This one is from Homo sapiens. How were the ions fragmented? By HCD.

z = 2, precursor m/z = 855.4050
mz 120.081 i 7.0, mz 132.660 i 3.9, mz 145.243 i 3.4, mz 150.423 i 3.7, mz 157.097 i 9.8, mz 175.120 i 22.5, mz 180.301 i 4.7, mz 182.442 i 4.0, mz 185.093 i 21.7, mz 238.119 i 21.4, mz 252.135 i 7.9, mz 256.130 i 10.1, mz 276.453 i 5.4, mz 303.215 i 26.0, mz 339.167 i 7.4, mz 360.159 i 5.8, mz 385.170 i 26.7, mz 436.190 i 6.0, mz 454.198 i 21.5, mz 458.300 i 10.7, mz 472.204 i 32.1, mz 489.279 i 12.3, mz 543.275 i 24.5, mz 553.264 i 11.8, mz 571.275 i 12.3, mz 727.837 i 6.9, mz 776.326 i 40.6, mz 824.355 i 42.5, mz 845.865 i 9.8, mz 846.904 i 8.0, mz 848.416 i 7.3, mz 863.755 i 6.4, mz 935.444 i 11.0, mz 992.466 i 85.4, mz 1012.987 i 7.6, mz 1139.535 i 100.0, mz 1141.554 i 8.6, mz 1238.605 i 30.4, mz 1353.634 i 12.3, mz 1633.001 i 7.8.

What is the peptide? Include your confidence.
SPATDVFGSTEEGEKR, 99%

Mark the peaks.
120.081 imm(F); 157.097 a2+; 175.120 y1+; 185.093 b2+; 238.119 b3-H2O+; 256.130 b3+; 303.215 y2+; 339.167 b4-H2O+; 385.170 internal PATD; 454.198 b5-H2O+; 472.204 b5+; 489.279 y4+; 543.275 a6+; 553.264 b6-H2O+; 571.275 b6+; 727.837 y13++; 848.416 y7+; 935.444 y8+; 992.466 y9+; 1139.535 y10+; 1238.605 y11+; 1353.634 y12+

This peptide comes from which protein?
26S proteasome non-ATPase regulatory subunit 12 (PSMD12, O00232), residues 335 to 350.

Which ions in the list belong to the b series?
b2, b3, b5 and b6.